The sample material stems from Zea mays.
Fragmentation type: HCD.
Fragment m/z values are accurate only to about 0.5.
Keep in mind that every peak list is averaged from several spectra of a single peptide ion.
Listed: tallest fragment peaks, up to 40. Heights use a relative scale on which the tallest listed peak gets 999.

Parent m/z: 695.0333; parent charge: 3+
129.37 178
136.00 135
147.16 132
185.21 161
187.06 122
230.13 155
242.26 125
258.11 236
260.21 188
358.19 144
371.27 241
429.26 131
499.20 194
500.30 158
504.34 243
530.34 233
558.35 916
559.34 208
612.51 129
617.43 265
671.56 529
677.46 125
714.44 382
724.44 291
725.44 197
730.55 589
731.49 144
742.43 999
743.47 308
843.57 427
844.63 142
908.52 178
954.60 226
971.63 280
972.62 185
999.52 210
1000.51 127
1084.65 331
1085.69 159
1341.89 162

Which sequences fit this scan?
RAGSGEPSPC[+57.0215]LQILIDELK
Confidence: 0.99

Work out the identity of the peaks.
y1 at 147.16; y2-H2O at 242.26; y2 at 260.21; y3-H2O at 371.27; b5 at 429.26; y4 at 504.34; a6 at 530.34; b6 at 558.35; b6 iso1 at 559.34; y5 at 617.43; y11(2+) at 671.56; b13(2+) at 677.46; a8 or y12(2+) at 714.44; b8-H2O at 724.44; y6 at 730.55; y6 iso1 at 731.49; b8 at 742.43; b8 iso1 at 743.47; y7 at 843.57; y7 iso1 at 844.63; y8-NH3 at 954.60; y8 at 971.63; y8 iso1 at 972.62; b10 at 999.52; b10 iso1 at 1000.51; y9 at 1084.65; y9 iso1 at 1085.69; y11 at 1341.89

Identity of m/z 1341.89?
m/z 1341.89 represents y11, namely the last 11 residues (PCLQILIDELK), charge 1+.

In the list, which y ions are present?
y1, y2, y4, y5, y6, y7, y8, y9 and y11.